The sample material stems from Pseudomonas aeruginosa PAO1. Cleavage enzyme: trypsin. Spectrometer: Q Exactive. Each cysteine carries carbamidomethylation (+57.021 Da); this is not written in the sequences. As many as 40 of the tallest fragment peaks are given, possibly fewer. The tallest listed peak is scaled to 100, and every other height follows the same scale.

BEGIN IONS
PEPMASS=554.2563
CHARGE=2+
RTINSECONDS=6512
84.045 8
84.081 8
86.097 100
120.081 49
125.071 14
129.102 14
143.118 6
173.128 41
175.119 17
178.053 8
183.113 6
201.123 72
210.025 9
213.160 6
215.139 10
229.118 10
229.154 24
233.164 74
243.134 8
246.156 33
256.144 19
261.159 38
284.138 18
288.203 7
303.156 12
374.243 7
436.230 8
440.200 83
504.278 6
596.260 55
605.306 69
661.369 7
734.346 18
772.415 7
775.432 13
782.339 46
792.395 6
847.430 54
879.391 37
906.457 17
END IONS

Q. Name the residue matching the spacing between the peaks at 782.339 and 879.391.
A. A difference of 97.052 is observed; it matches proline (P), residue mass 97.053.

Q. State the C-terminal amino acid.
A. Arginine, R.

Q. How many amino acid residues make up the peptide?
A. Its length is 8 residues.

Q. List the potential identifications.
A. DLPWCFNR
Est. probability: 99%

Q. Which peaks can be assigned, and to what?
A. Imm-L/I (86.097); Imm-F (120.081); y1 (175.119); a2 (201.123); b2 (229.118); internal PW-CO (256.144); internal PW (284.138); y3 (436.230); y6^2+ (440.200); y4 (596.260); y5 (782.339); y6 (879.391)
Another precursor seems to contribute: FILEPFDAR, 2+, precursor 554.29. Ions: y2 (246.156); b2 (261.159); b3 (374.243); y5 (605.306); y6 (734.346); y7 (847.430)